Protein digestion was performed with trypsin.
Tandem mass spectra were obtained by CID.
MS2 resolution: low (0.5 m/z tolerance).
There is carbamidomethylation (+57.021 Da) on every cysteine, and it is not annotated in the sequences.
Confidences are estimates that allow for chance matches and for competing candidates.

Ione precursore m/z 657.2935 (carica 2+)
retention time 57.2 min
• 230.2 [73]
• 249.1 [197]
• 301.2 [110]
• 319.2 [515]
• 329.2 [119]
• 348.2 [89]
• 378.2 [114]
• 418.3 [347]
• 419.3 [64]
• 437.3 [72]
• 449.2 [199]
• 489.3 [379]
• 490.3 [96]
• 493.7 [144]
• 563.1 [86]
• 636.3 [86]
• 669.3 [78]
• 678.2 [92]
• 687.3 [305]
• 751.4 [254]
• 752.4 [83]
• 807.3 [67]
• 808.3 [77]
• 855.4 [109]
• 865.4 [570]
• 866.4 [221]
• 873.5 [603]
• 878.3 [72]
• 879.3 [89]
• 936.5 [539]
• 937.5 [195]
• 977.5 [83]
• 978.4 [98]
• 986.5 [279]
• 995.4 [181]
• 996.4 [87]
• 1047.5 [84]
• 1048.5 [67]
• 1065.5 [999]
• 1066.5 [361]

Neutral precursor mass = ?
Evaluating 2 × (m/z − 1.00728) gives 1312.572 Da.

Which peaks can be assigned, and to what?
319.2,y3+ +GSR
418.3,y4+ +V
489.3,y5+ +A
636.3,y6+ +F
751.4,y7+ +D
865.4,y8+ +N
936.5,y9+ +A
1065.5,y10+ +E
249.1,b2+ +TM(+15.99)
378.2,b3+ +E
449.2,b4+ +A
563.1,b5+ +N
678.2,b6+ +D
995.4,b9+ +FAV
301.2,y3-H2O+
1047.5,y10-H2O+
807.3,b7-H2O+
808.3,b7-NH3+
878.3,b8-H2O+
879.3,b8-NH3+
977.5,b9-H2O+
978.4,b9-NH3+
419.3,y4+ isotope
490.3,y5+ isotope
752.4,y7+ isotope
866.4,y8+ isotope
937.5,y9+ isotope
996.4,b9+ isotope
1066.5,y10+ isotope

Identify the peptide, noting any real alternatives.
TM(+15.99)EANDFAVGSR [0.99]

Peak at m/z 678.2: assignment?
The ion at m/z 678.2 is b6+, corresponding to the first 6 residues (TMEAND), charge 1+.